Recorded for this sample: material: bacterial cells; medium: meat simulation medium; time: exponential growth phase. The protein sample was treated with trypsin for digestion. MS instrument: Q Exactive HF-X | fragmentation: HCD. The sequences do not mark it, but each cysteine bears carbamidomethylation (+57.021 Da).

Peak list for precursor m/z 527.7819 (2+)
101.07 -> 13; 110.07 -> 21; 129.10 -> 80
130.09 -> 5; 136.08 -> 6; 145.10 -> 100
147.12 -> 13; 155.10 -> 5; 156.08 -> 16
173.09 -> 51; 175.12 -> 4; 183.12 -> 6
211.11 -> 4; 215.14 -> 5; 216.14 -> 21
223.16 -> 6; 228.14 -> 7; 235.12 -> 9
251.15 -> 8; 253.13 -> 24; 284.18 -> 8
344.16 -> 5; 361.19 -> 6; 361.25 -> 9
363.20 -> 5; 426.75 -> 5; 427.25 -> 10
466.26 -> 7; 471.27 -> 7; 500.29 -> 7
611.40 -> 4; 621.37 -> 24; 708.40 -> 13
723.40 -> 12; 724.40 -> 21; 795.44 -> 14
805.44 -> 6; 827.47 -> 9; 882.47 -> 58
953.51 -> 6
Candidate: TASSSPYTLK, 99%
Calculated mass: 1053.5342 Da
Precursor error: +14.2 ppm
Share of listed intensity explained: 60%
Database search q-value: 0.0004
Source protein: Cytochrome d ubiquinol oxidase subunit II (cydB, A0A2R7ZYD6)
Protein positions: 296-305
Species: Carnobacterium divergens
Precursor neutral mass: 1053.549 Da
Stretches of unproven order: P6-Y7, T8-L9
Annotated peaks:
147.12 → y1
361.25 → y3
621.37 → y5
708.40 → y6
795.44 → y7
882.47 → y8
953.51 → y9
173.09 → b2
129.10 → y1-H2O
130.09 → y1-NH3
145.10 → a2
215.14 → int(TL)
136.08 → imm. Y